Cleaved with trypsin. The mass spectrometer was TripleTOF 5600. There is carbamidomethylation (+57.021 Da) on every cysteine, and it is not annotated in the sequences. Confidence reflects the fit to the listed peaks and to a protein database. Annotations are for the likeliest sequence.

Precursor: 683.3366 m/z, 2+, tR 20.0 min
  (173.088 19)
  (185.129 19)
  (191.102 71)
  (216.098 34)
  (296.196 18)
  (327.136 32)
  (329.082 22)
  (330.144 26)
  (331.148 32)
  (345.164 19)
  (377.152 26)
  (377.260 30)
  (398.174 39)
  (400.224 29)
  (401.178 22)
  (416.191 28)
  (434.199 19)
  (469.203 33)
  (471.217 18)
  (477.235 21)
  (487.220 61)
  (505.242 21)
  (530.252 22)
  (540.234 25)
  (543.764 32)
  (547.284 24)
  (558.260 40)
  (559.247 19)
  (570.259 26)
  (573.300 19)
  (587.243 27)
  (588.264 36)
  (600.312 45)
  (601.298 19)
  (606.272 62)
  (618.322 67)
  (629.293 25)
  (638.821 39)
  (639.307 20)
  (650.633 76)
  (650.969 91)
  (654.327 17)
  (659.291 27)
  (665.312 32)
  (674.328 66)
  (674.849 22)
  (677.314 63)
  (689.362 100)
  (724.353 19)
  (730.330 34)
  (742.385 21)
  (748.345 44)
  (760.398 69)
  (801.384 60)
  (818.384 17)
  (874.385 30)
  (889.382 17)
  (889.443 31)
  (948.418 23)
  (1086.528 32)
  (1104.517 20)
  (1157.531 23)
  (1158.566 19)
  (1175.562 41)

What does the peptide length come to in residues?
It contains 14 residues.

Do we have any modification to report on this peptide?
No, there is none to report.

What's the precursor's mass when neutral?
It comes to 1364.659 Da, via (m/z − 1.00728) × 2.

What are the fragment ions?
b2 at 185.129, y2 at 191.102, int(SQ) at 216.098, b4 at 400.224, y5 at 477.235, b5-NH3 at 530.252, b5 at 547.284, y6-H2O at 588.264, b6-H2O at 600.312, b6-NH3 at 601.298, y6 at 606.272, b6 at 618.322, y7-H2O at 659.291, p-H2O^2 at 674.328, y7 at 677.314, b7 at 689.362, y8-H2O at 730.330, b8-H2O at 742.385, y8 at 748.345, b8 at 760.398, y9-H2O at 801.384, b9 at 889.443, b11-H2O at 1086.528, b11 at 1104.517, b12 at 1175.562

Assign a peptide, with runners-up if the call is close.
{"LASQFAAAEQSATA": "99%"}